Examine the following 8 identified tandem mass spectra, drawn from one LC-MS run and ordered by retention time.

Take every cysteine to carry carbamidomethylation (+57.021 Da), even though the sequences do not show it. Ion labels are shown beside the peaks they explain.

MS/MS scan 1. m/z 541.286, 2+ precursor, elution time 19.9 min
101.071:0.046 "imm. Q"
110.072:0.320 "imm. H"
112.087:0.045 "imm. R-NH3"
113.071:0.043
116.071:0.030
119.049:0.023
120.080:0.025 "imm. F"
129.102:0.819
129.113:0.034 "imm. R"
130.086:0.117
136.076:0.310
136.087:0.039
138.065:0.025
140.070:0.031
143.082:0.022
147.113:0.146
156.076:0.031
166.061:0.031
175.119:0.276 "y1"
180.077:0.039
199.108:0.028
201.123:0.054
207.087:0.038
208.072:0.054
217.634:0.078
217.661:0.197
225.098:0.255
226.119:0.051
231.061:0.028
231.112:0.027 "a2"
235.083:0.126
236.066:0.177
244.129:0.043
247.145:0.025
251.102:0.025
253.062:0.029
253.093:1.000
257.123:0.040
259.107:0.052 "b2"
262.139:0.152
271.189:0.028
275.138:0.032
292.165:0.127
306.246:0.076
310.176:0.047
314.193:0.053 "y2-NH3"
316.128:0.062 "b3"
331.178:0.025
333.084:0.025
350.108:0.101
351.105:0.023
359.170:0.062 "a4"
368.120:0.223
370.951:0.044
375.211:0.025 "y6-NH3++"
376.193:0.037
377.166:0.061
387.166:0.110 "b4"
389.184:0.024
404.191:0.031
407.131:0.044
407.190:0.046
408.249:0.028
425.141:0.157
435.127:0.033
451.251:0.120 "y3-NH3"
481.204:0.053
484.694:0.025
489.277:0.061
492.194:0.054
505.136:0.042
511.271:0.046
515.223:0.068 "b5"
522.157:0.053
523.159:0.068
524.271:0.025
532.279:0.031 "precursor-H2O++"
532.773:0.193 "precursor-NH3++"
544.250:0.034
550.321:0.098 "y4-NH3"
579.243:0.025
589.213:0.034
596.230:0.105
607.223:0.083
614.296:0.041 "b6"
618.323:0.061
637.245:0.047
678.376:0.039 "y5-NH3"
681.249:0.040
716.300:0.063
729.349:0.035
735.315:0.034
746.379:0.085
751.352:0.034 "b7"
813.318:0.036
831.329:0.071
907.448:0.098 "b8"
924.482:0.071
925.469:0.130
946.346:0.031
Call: [-17.0265]-QFGAQVHRR (confidence 99%)
Modified residues: cyclisation to pyroglutamate on the N-terminus
Order taken from the database: Q1-F2

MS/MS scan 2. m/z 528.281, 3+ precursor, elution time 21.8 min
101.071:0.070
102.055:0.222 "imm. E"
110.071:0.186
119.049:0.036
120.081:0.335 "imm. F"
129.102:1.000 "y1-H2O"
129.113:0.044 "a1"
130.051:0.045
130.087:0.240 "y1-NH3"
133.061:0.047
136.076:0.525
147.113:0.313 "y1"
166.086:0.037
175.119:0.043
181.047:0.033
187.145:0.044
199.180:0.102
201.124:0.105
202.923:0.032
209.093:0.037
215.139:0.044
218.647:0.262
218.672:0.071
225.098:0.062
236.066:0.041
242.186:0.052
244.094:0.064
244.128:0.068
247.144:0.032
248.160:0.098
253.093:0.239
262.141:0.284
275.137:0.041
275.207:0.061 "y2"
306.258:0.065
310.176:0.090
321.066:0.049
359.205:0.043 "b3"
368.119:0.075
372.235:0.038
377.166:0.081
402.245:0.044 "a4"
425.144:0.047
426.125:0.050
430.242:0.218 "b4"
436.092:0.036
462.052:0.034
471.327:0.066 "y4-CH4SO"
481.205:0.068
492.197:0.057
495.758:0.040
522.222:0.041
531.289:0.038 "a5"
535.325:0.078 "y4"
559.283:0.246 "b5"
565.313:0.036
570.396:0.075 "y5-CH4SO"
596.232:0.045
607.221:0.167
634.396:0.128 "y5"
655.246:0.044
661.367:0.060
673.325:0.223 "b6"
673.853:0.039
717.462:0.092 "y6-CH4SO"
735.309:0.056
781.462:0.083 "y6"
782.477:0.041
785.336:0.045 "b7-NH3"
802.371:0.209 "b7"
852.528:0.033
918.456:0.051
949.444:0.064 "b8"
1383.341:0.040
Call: RTTAENEFVM[+15.9949]LKK (confidence 99%)
Modified residues: oxidation on M10
Order taken from the database: R1-T3, M10-L11

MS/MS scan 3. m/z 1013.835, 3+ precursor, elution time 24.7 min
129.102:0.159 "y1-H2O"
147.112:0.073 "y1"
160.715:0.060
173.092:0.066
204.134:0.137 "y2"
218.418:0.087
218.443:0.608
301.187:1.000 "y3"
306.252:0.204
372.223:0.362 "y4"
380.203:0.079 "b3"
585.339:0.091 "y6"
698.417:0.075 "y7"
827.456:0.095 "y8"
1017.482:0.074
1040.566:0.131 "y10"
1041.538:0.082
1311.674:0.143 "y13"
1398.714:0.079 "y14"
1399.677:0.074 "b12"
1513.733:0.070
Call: KNHKEEM[+15.9949]SQLTGQNSGDVNVEINVAPGK (confidence 90%)
Modified residues: oxidation on M7
Order taken from the database: K1-H3, K4-G12, Q13-N14, G16-V18, N19-V20, N23-V24

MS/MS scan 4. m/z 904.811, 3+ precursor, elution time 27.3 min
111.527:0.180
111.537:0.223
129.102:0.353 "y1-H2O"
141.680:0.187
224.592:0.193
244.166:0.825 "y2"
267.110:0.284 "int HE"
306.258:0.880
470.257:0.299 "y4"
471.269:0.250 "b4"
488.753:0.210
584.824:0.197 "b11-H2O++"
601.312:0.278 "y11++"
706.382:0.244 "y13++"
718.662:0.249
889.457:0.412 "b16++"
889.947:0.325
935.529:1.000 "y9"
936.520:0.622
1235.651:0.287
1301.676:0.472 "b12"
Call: RKADTTTPTTIDPIHEPPSLAPEPK (confidence 90%)
Modified residues: none
Order taken from the database: R1-D4, T5-D12, P13-I14, H15-E16, P17-A21, P22-E23, P24-K25

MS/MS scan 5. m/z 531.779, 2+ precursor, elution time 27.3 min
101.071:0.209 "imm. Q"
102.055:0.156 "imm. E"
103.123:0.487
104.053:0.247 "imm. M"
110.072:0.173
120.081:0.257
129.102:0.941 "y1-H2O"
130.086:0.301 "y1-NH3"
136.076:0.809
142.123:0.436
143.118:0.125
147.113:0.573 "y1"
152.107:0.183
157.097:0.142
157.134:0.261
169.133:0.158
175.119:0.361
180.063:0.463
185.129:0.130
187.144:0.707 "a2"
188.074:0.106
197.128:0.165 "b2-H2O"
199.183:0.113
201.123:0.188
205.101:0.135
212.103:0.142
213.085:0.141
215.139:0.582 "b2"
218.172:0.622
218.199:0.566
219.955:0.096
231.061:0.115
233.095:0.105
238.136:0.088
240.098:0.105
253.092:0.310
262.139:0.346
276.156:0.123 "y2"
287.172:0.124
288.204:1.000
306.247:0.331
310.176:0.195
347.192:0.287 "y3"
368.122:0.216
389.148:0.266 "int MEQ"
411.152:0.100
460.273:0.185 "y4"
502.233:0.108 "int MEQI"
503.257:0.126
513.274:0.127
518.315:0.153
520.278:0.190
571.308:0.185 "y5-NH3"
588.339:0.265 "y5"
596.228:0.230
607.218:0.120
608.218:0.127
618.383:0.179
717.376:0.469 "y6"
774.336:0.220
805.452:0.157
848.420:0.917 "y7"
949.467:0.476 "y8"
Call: LTMEQIAEK (confidence 99%)
Modified residues: none
Order taken from the database: none

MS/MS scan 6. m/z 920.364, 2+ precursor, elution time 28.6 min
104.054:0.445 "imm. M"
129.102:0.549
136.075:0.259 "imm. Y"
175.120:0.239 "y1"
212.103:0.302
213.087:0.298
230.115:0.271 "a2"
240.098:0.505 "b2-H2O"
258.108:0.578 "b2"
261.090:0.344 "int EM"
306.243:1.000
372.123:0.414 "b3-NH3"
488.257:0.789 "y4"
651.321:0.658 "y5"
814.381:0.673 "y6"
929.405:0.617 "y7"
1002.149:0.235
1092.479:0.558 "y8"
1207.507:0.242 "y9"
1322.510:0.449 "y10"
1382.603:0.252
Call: QEMEDDYDYYGQQR (confidence 99%)
Modified residues: none
Order taken from the database: Q1-E2, M3-E4, G11-Q13

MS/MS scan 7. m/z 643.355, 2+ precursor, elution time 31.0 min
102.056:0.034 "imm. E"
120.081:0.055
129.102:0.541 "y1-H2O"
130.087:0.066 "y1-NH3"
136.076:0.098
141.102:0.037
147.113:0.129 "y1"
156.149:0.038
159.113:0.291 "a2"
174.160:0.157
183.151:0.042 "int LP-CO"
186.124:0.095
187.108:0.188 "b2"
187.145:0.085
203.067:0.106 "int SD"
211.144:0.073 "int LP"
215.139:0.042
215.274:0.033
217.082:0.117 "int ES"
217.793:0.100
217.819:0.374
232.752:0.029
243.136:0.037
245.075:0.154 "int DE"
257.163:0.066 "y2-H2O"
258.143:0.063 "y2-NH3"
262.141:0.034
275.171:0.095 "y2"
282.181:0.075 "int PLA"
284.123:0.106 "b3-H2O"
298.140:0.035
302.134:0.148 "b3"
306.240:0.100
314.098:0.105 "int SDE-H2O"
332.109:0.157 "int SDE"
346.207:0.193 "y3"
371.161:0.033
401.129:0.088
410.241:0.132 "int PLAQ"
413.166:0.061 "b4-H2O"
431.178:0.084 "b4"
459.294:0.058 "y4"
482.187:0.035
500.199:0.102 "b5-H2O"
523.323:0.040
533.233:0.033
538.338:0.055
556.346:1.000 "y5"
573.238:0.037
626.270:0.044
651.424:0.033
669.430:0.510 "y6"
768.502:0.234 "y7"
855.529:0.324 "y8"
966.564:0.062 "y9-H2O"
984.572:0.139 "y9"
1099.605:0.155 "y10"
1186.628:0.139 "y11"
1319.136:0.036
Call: VSDESVLPLAQK (confidence 99%)
Modified residues: none
Order taken from the database: none

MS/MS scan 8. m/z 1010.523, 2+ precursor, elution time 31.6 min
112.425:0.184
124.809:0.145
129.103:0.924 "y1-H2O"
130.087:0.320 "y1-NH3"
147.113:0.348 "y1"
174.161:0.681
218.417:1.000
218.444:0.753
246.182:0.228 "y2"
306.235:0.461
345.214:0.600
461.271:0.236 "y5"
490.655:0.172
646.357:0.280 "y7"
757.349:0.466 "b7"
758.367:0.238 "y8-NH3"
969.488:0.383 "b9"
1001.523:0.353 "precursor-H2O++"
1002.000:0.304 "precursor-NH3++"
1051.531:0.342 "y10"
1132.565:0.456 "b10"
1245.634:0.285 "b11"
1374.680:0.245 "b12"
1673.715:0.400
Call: ERVEAGDVIYIEANSGAVK (confidence 90%)
Modified residues: none
Order taken from the database: E1-D7, V8-I9, A13-N14, S15-A17

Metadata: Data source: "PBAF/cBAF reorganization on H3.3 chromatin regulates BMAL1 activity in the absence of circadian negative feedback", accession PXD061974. organism=Mus musculus. The study asks which chromatin remodelers associate with histone variant H3.3 and the clock factor CLOCK-BMAL1 in mouse liver across the circadian cycle and without PER-mediated negative feedback. H3.3 nucleosome complexes were natively purified by HA-tag pull-down from liver nuclei of FLAG-HA-H3.3A mice at CT8 and CT20 and from FLAG-HA-H3.3A Per1/Per2 knockout mice at CT20. Untagged wild-type livers served as the negative control; two biological replicates per condition were each injected in triplicate. Recorded for this sample: material: liver nuclei (MNase-digested chromatin extract); genotype: FLAG-HA-H3.3A heterozygous; treatment: native anti-HA pull-down (bait FLAG-HA-H3.3A nucleosomes); time: CT20; setting: constant darkness after 12 h light-dark entrainment. Digest: trypsin. The mass spectrometer was Q Exactive HF.